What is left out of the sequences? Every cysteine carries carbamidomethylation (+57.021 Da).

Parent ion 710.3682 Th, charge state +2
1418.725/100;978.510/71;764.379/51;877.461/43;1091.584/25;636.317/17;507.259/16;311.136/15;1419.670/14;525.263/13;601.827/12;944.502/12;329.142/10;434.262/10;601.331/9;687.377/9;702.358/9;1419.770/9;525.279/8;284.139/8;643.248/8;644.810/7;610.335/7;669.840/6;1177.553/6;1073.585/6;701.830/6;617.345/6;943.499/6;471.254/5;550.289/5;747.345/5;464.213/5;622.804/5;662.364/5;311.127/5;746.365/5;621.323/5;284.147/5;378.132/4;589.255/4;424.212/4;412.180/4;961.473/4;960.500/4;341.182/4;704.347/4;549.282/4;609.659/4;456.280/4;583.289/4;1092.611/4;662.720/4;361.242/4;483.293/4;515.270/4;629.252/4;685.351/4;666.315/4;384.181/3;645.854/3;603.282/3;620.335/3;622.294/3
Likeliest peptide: EAQLTIQSDSVTK
Estimated probability: 99%
PTMs: none
Chemical formula: C59H102N16O24
Mass error: -2.4 ppm
Backbone bonds with an ion: 9 of 12
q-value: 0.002
Residues the ladder does not order: S10-K13
Peak annotations: 978.510 [y9+], 764.379 [y7+], 877.461 [y8+], 1091.584 [y10+], 636.317 [y6+], 311.136 [b3-H2O+], 525.263 [b5-H2O+], 601.827 [y11-NH3++], 329.142 [b3+], 434.262 [y4+], 601.331 [y11-H2O++], 610.335 [y11++], 1073.585 [y10-H2O+], 747.345 [y7-NH3+], 746.365 [y7-H2O+], 424.212 [b4-H2O+], 961.473 [y9-NH3+], 960.500 [y9-H2O+], 549.282 [y5+], 456.280 [internal-QLTI], 645.854 [y12++]

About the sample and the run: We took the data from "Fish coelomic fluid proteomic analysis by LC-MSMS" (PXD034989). Enzyme used for proteolysis: trypsin. Data acquired on timsTOF Pro.